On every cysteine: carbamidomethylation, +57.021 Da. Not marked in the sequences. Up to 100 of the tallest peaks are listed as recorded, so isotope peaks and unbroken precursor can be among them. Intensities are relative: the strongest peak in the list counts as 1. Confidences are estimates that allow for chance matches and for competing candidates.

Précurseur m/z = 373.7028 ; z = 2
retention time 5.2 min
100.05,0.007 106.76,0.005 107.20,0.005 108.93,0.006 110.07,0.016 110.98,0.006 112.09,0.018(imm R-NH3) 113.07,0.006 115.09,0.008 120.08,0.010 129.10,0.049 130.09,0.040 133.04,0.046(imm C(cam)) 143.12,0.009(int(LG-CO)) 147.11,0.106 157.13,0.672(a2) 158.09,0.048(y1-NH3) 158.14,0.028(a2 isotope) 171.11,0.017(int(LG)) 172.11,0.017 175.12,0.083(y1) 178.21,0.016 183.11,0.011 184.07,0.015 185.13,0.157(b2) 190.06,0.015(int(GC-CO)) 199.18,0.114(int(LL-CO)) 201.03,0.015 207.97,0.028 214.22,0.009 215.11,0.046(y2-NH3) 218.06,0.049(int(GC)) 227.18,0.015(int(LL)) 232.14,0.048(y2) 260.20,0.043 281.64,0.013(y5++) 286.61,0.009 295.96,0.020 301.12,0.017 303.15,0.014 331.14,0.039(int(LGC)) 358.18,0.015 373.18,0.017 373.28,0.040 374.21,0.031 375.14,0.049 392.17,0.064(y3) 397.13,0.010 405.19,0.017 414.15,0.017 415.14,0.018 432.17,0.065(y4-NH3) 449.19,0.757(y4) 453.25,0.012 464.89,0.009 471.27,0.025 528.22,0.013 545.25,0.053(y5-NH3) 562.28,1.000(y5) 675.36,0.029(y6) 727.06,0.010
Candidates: {"ALLGCGR": "very high"}
Modifications: only the fixed ones; Elemental formula: C30H55N11O9S; Monoisotopic mass: 745.3905 Da; Explained intensity: 82%; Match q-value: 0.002

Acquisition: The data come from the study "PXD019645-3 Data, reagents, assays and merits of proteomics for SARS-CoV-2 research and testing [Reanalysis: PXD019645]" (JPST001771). Conditions of this sample: material: cells. Protease: trypsin. Instrument | Orbitrap Fusion Lumos.